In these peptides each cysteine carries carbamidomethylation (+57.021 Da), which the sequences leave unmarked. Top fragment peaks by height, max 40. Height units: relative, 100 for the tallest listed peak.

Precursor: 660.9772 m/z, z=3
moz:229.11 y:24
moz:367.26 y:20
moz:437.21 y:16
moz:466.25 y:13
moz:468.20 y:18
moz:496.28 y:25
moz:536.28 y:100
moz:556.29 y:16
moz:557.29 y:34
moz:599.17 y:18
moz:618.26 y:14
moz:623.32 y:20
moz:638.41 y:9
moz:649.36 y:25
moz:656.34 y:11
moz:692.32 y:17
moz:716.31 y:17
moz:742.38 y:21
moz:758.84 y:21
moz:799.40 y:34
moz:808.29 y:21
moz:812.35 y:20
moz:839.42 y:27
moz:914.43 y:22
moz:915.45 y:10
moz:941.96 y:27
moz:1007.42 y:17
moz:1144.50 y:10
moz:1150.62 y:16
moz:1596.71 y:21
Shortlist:
#1 VHLDAITSDDDGSVYAFR, 0.90
Modifications: none
Error: -6.4 ppm
Matched intensity: 38%
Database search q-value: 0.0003
Residues the ladder does not order: V1-D4, T7-D10, S13-V14, Y15-R18
What each peak is:
437.21 int HLDA
536.28 b5
556.29 y4
649.36 b6
742.38 y6
758.84 y14++
799.40 y7
914.43 y8

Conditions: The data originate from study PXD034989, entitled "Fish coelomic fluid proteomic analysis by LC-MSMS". Digestion of the proteins employed trypsin. Data were collected on timsTOF Pro.